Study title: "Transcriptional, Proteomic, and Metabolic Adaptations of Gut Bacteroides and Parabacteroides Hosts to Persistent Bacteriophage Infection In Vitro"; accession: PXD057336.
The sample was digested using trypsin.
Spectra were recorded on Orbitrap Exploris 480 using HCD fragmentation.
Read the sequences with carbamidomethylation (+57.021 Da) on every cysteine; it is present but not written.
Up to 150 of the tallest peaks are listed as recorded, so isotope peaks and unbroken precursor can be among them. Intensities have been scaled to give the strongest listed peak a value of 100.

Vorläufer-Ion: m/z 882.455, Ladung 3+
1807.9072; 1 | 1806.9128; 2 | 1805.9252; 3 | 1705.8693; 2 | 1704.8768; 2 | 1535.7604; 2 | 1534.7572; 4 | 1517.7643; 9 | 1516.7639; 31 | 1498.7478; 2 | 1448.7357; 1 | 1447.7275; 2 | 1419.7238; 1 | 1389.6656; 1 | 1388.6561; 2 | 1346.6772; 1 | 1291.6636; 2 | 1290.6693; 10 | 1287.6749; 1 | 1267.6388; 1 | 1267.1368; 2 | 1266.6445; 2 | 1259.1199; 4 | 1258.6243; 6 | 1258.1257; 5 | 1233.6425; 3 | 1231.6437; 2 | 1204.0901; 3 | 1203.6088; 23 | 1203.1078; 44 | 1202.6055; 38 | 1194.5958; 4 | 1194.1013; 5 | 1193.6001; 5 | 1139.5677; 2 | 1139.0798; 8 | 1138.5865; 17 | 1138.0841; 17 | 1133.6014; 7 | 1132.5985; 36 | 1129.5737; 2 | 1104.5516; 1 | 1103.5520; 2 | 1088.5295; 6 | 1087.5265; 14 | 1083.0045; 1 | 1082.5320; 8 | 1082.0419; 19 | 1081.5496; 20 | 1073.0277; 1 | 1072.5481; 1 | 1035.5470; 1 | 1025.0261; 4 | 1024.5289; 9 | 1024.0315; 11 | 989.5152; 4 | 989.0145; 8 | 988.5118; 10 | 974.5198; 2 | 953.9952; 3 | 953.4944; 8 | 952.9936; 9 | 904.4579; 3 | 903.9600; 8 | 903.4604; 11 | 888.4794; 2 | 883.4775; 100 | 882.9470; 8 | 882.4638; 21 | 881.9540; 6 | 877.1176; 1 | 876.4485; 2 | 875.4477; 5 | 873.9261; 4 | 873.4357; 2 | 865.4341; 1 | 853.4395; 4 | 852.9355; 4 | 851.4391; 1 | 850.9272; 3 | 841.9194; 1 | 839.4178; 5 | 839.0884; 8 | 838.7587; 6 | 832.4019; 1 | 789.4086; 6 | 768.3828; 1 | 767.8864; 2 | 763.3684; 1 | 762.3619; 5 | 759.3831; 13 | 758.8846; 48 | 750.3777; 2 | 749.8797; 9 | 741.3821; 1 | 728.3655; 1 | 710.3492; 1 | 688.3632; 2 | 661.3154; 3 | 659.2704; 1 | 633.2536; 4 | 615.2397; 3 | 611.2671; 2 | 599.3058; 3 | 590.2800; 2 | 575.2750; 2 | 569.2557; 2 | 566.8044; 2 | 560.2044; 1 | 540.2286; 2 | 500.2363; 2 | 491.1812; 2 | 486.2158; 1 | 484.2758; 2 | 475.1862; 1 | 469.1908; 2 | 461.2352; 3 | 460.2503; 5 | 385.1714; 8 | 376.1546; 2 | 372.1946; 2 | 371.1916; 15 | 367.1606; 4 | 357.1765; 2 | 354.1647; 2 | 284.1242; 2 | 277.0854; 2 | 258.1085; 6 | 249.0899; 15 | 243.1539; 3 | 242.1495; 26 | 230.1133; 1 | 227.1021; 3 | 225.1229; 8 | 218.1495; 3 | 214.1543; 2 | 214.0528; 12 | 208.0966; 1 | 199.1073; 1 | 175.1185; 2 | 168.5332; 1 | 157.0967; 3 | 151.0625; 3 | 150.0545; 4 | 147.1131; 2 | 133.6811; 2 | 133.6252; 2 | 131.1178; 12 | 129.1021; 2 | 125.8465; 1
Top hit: IQELDAAVTGLSTDKEVLTAENEAK
Confidence in the match: secure, 99%
Formula: C112H189N29O44 | Bonds covered: 22 of 24 | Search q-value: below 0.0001
Annotated peaks: 129.1021 is y1-H2O | 147.1131 is y1 | 214.1543 is a2 | 218.1495 is y2 | 225.1229 is b2-NH3 | 230.1133 is internal QE-CO | 242.1495 is b2 | 243.1539 is b2 13C | 258.1085 is internal QE | 354.1647 is b3-NH3 | 357.1765 is internal DAAV | 371.1916 is b3 | 372.1946 is b3 13C | 461.2352 is y4 | 484.2758 is b4 | 486.2158 is internal QELD | 590.2800 is y5 | 599.3058 is b5 | 661.3154 is y6 | 741.3821 is b7 | 758.8846 is y14-H2O^2 | 759.3831 is y14-H2O^2 13C | 762.3619 is y7 | 763.3684 is y7 13C | 767.8864 is y14^2 | 768.3828 is y14^2 13C | 852.9355 is y16^2 | 853.4395 is y16^2 13C | 875.4477 is y8 | 876.4485 is y8 13C | 903.4604 is y17^2 | 903.9600 is y17^2 13C | 904.4579 is y17^2 13C2 | 952.9936 is y18^2 | 953.4944 is y18^2 13C | 953.9952 is y18^2 13C2 | 974.5198 is y9 | 988.5118 is y19^2 | 989.0145 is y19^2 13C | 989.5152 is y19^2 13C2 | 1024.0315 is y20^2 | 1024.5289 is y20^2 13C | 1025.0261 is y20^2 13C2 | 1072.5481 is y21-H2O^2 | 1073.0277 is y21-NH3^2 | 1081.5496 is y21^2 | 1082.0419 is y21^2 13C | 1103.5520 is y10 | 1104.5516 is y10 13C | 1129.5737 is y22-NH3^2 | 1138.0841 is y22^2 | 1138.5865 is y22^2 13C | 1139.0798 is y22^2 13C2 | 1193.6001 is y23-H2O^2 | 1194.1013 is y23-H2O^2 13C | 1194.5958 is y23-H2O^2 13C2 | 1202.6055 is y23^2 | 1203.1078 is y23^2 13C | 1203.6088 is y23^2 13C2 | 1231.6437 is y11 | 1258.1257 is y24-NH3^2 | 1258.6243 is y24-NH3^2 13C | 1259.1199 is y24-NH3^2 13C2 | 1266.6445 is y24^2 | 1267.1368 is y24^2 13C | 1267.6388 is y24^2 13C2 | 1346.6772 is y12 | 1447.7275 is y13 | 1448.7357 is y13 13C | 1516.7639 is y14-H2O | 1517.7643 is y14-H2O 13C | 1534.7572 is y14 | 1535.7604 is y14 13C | 1704.8768 is y16 | 1705.8693 is y16 13C | 1805.9252 is y17
Looks chimeric with: TM(ox)PEGTPFVTLDGVER (2+, m/z 882.93): 175.1185 is y1 | 249.0899 is b2 | 460.2503 is y4 | 475.1862 is b4 | 575.2750 is y5 | 633.2536 is b6 | 688.3632 is y6 | 789.4086 is y7 | 888.4794 is y8 | 1035.5470 is y9 | 1132.5985 is y10 | 1233.6425 is y11 | 1290.6693 is y12